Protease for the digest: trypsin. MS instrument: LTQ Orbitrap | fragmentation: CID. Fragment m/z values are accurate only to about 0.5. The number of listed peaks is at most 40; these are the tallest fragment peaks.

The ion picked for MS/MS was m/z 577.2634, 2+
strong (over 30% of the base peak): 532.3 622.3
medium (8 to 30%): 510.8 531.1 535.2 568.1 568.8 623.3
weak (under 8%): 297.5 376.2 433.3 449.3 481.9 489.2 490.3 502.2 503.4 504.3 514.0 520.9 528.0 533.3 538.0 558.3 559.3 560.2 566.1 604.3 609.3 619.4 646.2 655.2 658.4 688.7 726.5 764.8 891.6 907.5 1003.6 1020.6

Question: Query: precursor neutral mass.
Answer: 1152.512 Da, where the mass equals 2 times (m/z − 1.00728).

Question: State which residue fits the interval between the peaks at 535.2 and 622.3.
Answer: That is a gap of 87.1, so it matches serine (S) (residue mass 87.0).

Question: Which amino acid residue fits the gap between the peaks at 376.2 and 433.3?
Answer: Spacing 57.1 -> glycine (G), residue mass 57.0.

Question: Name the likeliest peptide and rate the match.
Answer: FDLGVSC[+57.0215]QLD
Estimated probability: 0.99
Other candidates: n/a

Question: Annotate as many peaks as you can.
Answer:
- b3, 376.2
- b4, 433.3
- a5, 504.3
- b5, 532.3
- b5 M+1, 533.3
- y4, 535.2
- p-H2O 2+, 568.1
- y5-H2O, 604.3
- b6, 619.4
- y5, 622.3
- y5 M+1, 623.3
- b8, 907.5
- b9, 1020.6